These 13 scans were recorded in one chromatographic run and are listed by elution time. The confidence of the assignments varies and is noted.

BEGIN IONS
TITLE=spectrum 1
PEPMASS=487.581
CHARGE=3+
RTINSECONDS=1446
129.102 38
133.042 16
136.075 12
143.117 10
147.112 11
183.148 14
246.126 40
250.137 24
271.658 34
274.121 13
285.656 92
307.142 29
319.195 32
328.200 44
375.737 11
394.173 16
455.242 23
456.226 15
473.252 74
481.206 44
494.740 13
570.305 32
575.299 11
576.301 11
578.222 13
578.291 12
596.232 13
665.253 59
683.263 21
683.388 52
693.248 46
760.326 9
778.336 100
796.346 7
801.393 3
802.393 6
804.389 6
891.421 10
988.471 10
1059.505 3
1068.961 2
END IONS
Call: C(+57.02)LKAPILS(-18.01)DSSC(+57.02)K (leaning, 75%); C(+57.02)LKAPILSD(-18.01)SSC(+57.02)K (doubtful, 15%)
Too few site-determining ions to place the modification firmly.
Source protein: Serine protease 1 (PRSS1, P00760)
Taxon: Bos taurus
Peak assignments (best match): 129.10 is y1-H2O, 133.04 is a1, 147.11 is y1, 246.13 is a2, 274.12 is b2, 285.66 is b5++, 307.14 is y2, 394.17 is y3, 455.24 is b4-H2O, 456.23 is b4-NH3, 473.25 is b4, 481.21 is y4, 494.74 is y9++, 570.31 is b5, 578.22 is y5-H2O, 596.23 is y5, 665.25 is y6, 683.39 is b6, 760.33 is y7-H2O, 778.34 is y7, 891.42 is y8, 988.47 is y9, 1059.51 is y10

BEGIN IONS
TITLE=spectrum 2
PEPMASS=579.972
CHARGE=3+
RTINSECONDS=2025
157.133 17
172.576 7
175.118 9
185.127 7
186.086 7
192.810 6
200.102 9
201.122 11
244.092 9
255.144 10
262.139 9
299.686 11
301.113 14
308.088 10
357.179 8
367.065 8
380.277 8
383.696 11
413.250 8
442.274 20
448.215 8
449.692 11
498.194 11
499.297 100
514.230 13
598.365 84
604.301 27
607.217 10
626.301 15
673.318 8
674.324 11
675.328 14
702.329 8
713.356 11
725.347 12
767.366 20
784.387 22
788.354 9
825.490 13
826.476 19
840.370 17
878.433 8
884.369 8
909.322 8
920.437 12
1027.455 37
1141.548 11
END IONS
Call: FHQGGVTGGADIVGGLPR (fairly confident, 90%)
Matched intensity: 49%
Cleavages seen: 7 of 17
Source protein: DNA-directed RNA polymerase subunit beta' (rpoC, A0QS66)
Taxon: Mycolicibacterium smegmatis
Peak assignments: 175.12 is y1, 186.09 is int. QG, 201.12 is int. VT, 244.09 is int. GAD, 255.14 is y2-NH3, 299.69 is y6++, 301.11 is int. GGAD, 442.27 is y4, 499.30 is y5, 514.23 is b11++, 598.37 is y6, 626.30 is b6, 826.48 is y8, 1027.46 is b11

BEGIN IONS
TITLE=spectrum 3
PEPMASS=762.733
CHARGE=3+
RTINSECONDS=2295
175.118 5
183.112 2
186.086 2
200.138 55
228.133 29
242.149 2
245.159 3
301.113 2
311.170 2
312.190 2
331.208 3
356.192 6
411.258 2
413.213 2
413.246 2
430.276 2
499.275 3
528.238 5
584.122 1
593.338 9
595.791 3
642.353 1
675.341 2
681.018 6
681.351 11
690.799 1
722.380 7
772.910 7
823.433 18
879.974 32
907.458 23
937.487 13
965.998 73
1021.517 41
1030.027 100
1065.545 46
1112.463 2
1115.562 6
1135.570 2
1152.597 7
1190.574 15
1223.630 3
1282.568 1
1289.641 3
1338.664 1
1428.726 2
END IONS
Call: (+57.02)-VAQGDLTVRVPADNAEYVGVR (fairly confident, 85%)
Matched intensity: 90%
Cleavages seen: 15 of 20
Source protein: RNA polymerase-binding transcription factor CarD (carD, A0R561)
Taxon: Mycolicibacterium smegmatis
Peak assignments: 175.12 is y1, 186.09 is int. QG, 200.14 is a2, 228.13 is b2, 301.11 is int. QGD, 331.21 is y3, 356.19 is b3, 413.21 is b4, 413.25 is y4-NH3, 430.28 is y4, 499.28 is b9++, 528.24 is b5, 593.34 is y5, 595.79 is y11++, 722.38 is y6, 772.91 is y14++, 823.43 is y15++, 879.97 is y16++, 907.46 is y8, 937.49 is y17++, 966.00 is y18++, 1021.52 is y19-NH3++, 1030.03 is y19++, 1065.55 is y20++, 1190.57 is y11, 1289.64 is y12, 1428.73 is y13-NH3

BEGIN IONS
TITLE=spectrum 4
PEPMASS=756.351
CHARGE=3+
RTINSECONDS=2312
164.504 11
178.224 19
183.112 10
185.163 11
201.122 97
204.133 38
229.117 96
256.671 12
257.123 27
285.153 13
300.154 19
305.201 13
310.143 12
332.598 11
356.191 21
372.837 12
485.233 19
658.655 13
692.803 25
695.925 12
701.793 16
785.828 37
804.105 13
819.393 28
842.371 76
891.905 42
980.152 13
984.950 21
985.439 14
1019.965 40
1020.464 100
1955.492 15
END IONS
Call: VEAGQVIADGPC(+57.02)TQNGEMALGK + a sodium ion in place of a proton (+21.982 Da) (site open) (tentative, 40%)
Peak assignments: 201.12 is a2, 204.13 is y2, 229.12 is b2, 257.12 is int. AGQ, 285.15 is int. GQV, 300.15 is b3, 356.19 is int. AGQV, 485.23 is b5, 692.80 is y13++, 785.83 is y15++, 842.37 is y16++, 891.91 is y17++, 1019.97 is y20++

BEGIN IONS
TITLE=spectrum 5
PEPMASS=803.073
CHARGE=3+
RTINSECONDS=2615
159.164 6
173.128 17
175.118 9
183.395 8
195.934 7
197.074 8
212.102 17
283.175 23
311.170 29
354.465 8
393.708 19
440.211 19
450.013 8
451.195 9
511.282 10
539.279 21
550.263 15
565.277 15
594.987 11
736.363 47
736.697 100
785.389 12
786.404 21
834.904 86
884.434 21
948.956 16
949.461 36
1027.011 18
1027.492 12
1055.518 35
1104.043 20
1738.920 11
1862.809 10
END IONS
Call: TVPGGVEVPVEVDDIDHFGNRR (fairly confident, 90%)
Matched intensity: 74%
Cleavages seen: 9 of 21
Source protein: DNA-directed RNA polymerase subunit beta (rpoB, P60281)
Taxon: Mycolicibacterium smegmatis
Peak assignments: 173.13 is a2, 175.12 is y1, 212.10 is int. PGG, 311.17 is int. VPGG, 393.71 is y6++, 440.21 is int. PGGVE, 511.28 is b6, 539.28 is int. PGGVEV, 565.28 is y9++, 736.36 is y20+++, 736.70 is y20+++ iso1, 786.40 is y6, 834.90 is y14++, 884.43 is y15++, 948.96 is y16++, 1027.01 is y18++, 1055.52 is y19++, 1104.04 is y20++

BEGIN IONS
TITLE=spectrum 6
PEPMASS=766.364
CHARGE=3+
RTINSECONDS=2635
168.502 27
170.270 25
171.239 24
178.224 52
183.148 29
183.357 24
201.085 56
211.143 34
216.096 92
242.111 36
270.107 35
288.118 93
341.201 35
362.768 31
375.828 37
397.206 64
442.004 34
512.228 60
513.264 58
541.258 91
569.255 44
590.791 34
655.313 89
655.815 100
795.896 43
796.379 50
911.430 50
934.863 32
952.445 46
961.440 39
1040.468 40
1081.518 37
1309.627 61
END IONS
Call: PAKTDPADLGDVEPLADDTASQA (fairly confident, 90%)
Matched intensity: 70%
Cleavages seen: 7 of 22
Source protein: Uncharacterized protein (MSMEI_5730, I7GFU6)
Taxon: Mycolicibacterium smegmatis
Peak assignments: 183.15 is int. PL-CO, 201.09 is y2-NH3, 211.14 is int. PL, 216.10 is int. SQ, 288.12 is y3-NH3, 397.21 is int. PADL, 512.23 is int. PLADD, 513.26 is b5, 541.26 is b11++, 569.26 is int. PADLGD, 590.79 is b12++, 655.31 is b13++, 655.82 is b13++ iso1, 795.90 is b16++, 796.38 is b8, 952.45 is b19-H2O++, 961.44 is b19++, 1081.52 is b11, 1309.63 is b13

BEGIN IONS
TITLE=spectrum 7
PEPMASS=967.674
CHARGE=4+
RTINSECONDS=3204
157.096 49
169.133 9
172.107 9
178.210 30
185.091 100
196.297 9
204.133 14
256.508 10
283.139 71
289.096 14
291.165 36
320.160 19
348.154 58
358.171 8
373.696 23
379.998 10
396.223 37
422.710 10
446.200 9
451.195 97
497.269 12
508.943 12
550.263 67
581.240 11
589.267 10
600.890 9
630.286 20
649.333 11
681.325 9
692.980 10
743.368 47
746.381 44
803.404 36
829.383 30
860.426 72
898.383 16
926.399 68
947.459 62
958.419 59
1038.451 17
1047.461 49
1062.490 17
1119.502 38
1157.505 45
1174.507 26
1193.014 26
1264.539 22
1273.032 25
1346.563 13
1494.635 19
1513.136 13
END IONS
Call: (+26.02)-SAYPGQITSNMFC(+57.02)AGYLEGGKDSC(+57.02)QGDSGGPVVC(+57.02)SGK (leaning, 80%)
Peak assignments: 157.10 is a2, 185.09 is b2, 204.13 is y2, 283.14 is int. PGQ, 289.10 is int. C(+57.02)Q, 291.17 is y3, 320.16 is a3, 348.15 is b3, 358.17 is int. GGKD, 373.70 is y7++, 396.22 is int. PGQI, 446.20 is int. YPGQ, 451.20 is y4, 497.27 is int. PGQIT, 550.26 is y5, 630.29 is b6, 649.33 is y6, 743.37 is b7, 746.38 is y7, 803.40 is y8, 860.43 is y9, 926.40 is y19++, 947.46 is y10, 1038.45 is y21-H2O++, 1047.46 is y21++, 1062.49 is y11, 1119.50 is y12, 1157.51 is y23++, 1193.01 is y24++, 1273.03 is y25++, 1346.56 is y26++, 1494.64 is y15

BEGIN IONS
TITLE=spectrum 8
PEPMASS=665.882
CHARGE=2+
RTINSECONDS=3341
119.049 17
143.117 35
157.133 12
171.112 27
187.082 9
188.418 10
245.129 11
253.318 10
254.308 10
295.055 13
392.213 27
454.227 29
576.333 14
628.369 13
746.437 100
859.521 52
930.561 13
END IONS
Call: GIETALGLALSASK (fairly confident, 90%)
Matched intensity: 77%
Cleavages seen: 6 of 13
Peak assignments: 143.12 is a2, 171.11 is b2, 392.21 is y4, 454.23 is b5-H2O, 576.33 is y6, 628.37 is y13-H2O++, 746.44 is y8, 859.52 is y9, 930.56 is y10

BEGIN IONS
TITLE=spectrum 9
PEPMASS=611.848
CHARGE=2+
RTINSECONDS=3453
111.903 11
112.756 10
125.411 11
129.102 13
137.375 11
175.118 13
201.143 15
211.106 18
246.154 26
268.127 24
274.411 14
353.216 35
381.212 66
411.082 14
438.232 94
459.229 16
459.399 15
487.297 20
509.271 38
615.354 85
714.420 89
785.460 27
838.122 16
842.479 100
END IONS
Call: LN(-17.03)GLGAVQQIAR (leaning, 75%)
Peak assignments: 175.12 is y1, 211.11 is b2, 246.15 is y2, 268.13 is b3, 353.22 is a4, 381.21 is b4, 438.23 is b5, 487.30 is y4, 509.27 is b6, 615.35 is y5, 714.42 is y6, 785.46 is y7, 842.48 is y8

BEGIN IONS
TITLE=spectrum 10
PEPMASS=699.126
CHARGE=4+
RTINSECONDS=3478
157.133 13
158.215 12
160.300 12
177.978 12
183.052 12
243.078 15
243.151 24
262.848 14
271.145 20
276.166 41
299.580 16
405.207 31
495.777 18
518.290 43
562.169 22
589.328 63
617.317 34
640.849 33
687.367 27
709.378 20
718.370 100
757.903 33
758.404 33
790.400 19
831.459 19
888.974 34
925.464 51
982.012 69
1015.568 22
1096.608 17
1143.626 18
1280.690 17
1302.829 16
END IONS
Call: (+26.02)-MIFKVGDTVVYPHHGAALIEAIETR (fairly confident, 85%)
Matched intensity: 76%
Cleavages seen: 14 of 24
Source protein: RNA polymerase-binding transcription factor CarD (carD, A0R561)
Taxon: Mycolicibacterium smegmatis
Peak assignments: 243.15 is a2, 271.15 is b2, 276.17 is y2, 405.21 is y3, 518.29 is y4, 589.33 is y5, 617.32 is b17+++, 640.85 is y12++, 709.38 is y13++, 718.37 is y6, 757.90 is y14++, 758.40 is y14++ iso1, 831.46 is y7, 888.97 is y16++, 925.46 is b17++, 982.01 is b18++, 1015.57 is y9, 1143.63 is y11, 1280.69 is y12

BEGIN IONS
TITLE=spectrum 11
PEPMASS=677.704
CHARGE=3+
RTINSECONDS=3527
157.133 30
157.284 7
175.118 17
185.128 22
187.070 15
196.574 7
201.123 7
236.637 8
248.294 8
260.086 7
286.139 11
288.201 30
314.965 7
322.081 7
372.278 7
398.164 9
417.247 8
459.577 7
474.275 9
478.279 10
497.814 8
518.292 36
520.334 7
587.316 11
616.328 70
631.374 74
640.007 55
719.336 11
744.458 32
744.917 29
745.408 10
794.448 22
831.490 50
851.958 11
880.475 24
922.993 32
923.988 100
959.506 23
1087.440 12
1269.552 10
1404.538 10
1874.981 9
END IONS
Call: LASGDVNKVAEVVRDLW(+3.99)R (fairly confident, 85%)
Matched intensity: 50%
Cleavages seen: 9 of 17
Source protein: RNA polymerase-binding transcription factor CarD (carD, A0R561)
Taxon: Mycolicibacterium smegmatis
Peak assignments: 157.13 is a2, 175.12 is y1, 185.13 is b2, 260.09 is int. SGD, 474.28 is y7++, 478.28 is y3, 587.32 is y15+++, 616.33 is y16+++, 640.01 is y17+++, 744.92 is y12++, 794.45 is y13++, 851.96 is y14++, 880.48 is y15++, 923.99 is y16++, 959.51 is y17++

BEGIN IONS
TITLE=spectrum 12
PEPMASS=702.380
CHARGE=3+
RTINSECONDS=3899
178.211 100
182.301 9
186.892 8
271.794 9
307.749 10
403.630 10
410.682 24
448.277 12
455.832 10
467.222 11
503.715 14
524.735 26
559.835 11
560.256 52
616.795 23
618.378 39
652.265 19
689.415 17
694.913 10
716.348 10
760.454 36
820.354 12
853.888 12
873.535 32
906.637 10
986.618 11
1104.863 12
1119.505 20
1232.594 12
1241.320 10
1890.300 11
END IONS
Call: GH(+57.02)DLGDPAIDALLAAGITTVK (tentative, 45%); (+57.02)-GHDLGDPAIDALLAAGITTVK (doubtful, 15%)
Too few site-determining ions to place the modification firmly.
Peak assignments (best match): 410.68 is b8++, 448.28 is y4, 467.22 is b9++, 524.74 is b10++, 560.26 is b11++, 616.80 is b12++, 618.38 is y6, 652.27 is b6, 689.42 is y7, 760.45 is y8, 820.35 is b8, 873.54 is y9, 986.62 is y10, 1119.51 is b11, 1232.59 is b12

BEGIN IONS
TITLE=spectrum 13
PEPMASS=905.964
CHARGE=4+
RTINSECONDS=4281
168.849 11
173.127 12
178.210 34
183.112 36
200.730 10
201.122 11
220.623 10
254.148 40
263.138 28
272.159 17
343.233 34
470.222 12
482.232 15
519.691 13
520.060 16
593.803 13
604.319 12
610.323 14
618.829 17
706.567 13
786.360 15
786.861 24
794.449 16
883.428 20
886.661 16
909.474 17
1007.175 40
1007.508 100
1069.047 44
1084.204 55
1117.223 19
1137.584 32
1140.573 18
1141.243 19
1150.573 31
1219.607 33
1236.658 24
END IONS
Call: ISAVTEPGELSVHYPFPTMDLVVLDDALKYGSR as its M+1 isotope (fairly confident, 90%)
Matched intensity: 54%
Cleavages seen: 11 of 32
Source protein: Uncharacterized protein MSMEG_4692/MSMEI_4575 (MSMEG_4692, A0R1B5)
Taxon: Mycolicibacterium smegmatis
Peak assignments: 173.13 is a2, 183.11 is b2-H2O, 201.12 is b2, 254.15 is b3-H2O, 272.16 is b3, 482.23 is y4, 610.32 is y5, 618.83 is y11++, 794.45 is y7, 909.47 is y8, 1007.18 is y27+++, 1007.51 is y27+++ iso1, 1069.05 is y19++, 1137.58 is y10, 1140.57 is y31+++, 1150.57 is y20++, 1236.66 is y11

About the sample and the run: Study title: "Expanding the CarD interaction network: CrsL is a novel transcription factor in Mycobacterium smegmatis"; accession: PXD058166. Biological source: Mycolicibacterium smegmatis. Sample details: material: cells; genotype: CarD-FLAG; treatment: anhydrotetracycline induction; dose: 1 ng/mL anhydrotetracycline; time: stationary phase (24 h); medium: Middlebrook 7H9 with 0.2% glycerol and 0.05% Tween 80; extract: anti-FLAG immunoprecipitation eluate. Digest: trypsin. The instrument was Orbitrap Fusion Lumos, and the fragmentation method was HCD.